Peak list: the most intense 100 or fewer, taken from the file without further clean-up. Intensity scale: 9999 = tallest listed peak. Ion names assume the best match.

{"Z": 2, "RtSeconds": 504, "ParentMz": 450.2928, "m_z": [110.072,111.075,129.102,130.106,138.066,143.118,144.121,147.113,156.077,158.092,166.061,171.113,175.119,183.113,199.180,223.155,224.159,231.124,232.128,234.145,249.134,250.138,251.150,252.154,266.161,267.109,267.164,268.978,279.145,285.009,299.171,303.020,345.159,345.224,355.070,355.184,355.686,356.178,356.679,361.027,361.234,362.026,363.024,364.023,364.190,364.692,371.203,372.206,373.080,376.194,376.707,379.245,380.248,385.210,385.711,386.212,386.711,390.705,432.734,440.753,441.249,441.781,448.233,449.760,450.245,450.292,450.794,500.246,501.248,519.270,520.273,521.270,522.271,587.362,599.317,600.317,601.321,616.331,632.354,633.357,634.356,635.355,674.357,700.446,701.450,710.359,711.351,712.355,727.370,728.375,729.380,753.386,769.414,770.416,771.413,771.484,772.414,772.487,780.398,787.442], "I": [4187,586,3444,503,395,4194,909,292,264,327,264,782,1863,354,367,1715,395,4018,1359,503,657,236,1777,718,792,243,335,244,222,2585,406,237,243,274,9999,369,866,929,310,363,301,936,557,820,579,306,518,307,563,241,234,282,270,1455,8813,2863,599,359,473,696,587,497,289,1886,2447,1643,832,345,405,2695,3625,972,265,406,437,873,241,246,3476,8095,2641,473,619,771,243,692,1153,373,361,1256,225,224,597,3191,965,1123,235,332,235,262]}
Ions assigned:
175.12: y1
345.22: y3
587.36: y4
700.45: y5
771.48: y6
158.09: y1-NH3
183.11: b2-NH3
441.78: precursor-NH3++
450.29: precursor++
450.79: precursor++ isotope
701.45: y5 isotope
772.49: y6 isotope
Putative peptide: KALK[GG]GLR
Conf.: fairly high, 90%
PTMs: a diglycine remnant of ubiquitin on K4 | Elemental formula: C39H74N14O10 | Calculated monoisotopic mass: 898.5712 Da | Precursor error: -0.2 ppm | Explained intensity: 7% | Backbone bonds with an ion: 5 of 6 | From protein: Mechanosensitive ion channel protein (A0A0F7ST59) | Protein positions: 355-361 | Measured neutral mass: 898.571 Da
Probable co-eluting peptide: GIQVEHSK/2 at m/z 449.24, with y1 147.11, b2 171.11, y2 234.15, b3 299.17, y3 371.20, y4 500.25, y5 599.32, y6 727.37

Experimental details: Taxon: Phaffia rhodozyma. Sample conditions: strain: CBS 6938; material: cells; time: 12 h culture; extract: K-ε-GG ubiquitin remnant peptide enrichment. Protein cleavage by trypsin. Acquired on Q Exactive HF-X with HCD.